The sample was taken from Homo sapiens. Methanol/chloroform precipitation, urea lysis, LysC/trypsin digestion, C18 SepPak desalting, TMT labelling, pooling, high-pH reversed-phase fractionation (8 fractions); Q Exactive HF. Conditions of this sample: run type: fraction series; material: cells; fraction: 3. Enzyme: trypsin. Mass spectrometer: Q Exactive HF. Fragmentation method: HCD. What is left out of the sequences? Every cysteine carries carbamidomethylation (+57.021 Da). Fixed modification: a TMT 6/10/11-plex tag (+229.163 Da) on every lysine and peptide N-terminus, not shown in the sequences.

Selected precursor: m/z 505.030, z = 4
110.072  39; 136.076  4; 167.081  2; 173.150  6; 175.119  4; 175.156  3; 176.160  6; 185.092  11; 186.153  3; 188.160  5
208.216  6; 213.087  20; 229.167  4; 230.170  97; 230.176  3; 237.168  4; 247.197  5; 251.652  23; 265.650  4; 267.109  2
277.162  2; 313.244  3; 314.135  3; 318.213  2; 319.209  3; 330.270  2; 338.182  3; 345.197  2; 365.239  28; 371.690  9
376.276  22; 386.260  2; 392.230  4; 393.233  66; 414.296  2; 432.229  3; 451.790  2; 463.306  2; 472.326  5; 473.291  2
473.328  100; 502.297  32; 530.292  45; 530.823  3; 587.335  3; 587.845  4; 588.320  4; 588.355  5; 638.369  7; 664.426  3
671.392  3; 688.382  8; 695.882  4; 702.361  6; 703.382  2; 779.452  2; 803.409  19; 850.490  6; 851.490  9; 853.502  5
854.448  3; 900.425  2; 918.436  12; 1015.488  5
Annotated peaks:
mz,ion
376.276,y1 +K
473.328,y2 +P
237.168,y2++
588.355,y3 +D
703.382,y4 +D
530.823,y5++ +K
587.845,y6++ +N
392.230,y6+++
638.369,y7++ +T
695.882,y8++ +D
393.233,b1 +Y
530.292,b2 +H
265.650,b2++
371.690,b4++ +PD
365.239,a1
502.297,a2
185.092,int(PD-CO)
213.087,int(PD)
314.135,int(PDT)
473.291,int(KD)
587.335,int(NKD)
588.320,int(KDD)
688.382,int(DTNK)
702.361,int(NKDD)
110.072,H immonium
136.076,Y immonium
230.170,tag ion
Candidate sequences:
1. YHPDTNKDDPK | 99%
PTMs: only the fixed ones
Cleavages seen: 10 of 10
Residues the ladder does not order: none